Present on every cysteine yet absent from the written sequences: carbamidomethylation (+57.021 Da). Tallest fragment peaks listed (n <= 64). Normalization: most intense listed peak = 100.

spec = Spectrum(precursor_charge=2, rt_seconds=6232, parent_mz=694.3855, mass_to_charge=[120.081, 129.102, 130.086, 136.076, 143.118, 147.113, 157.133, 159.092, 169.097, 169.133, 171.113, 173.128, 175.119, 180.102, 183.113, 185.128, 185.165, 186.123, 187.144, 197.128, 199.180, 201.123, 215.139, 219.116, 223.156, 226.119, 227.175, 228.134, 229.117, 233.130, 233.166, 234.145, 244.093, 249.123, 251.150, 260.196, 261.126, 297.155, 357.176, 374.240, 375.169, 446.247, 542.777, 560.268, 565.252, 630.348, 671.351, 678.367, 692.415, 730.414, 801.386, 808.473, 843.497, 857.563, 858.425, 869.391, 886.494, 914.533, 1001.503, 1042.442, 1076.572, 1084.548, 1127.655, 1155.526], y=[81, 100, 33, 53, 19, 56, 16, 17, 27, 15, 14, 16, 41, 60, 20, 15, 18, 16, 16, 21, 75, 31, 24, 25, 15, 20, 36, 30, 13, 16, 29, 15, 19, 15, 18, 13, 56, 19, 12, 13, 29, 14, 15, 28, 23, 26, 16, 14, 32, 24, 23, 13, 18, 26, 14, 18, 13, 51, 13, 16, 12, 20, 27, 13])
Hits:
* LM[+15.9949]NVAINELNIK (99%)
Chemical formula: C60H106N16O19S
Intensity explained: 29%
Cleavages seen: 8 of 11
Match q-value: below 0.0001
Protein: A-kinase anchor protein 9 (AKAP9, Q99996)
Location: 490-501
Precursor neutral mass: 1386.756 Da
Order taken from the database: L1-M2, N7-L9
Annotation: 129.10 y1-H2O, 130.09 y1-NH3, 147.11 y1, 197.13 b2-CH4SO, 233.13 a2, 260.20 y2, 261.13 b2, 357.18 internal-INE, 374.24 y3, 375.17 b3, 730.41 y6, 843.50 y7, 914.53 y8, 1127.66 y10

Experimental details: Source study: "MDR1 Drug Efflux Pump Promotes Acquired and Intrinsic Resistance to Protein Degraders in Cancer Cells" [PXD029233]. Sample species: Homo sapiens. Sample conditions: strain: SUM159; material: cancer cells; resistance: MZ1-resistant; extract: total proteome. Peptides were produced with trypsin as the protease. MS/MS fragmentation: HCD.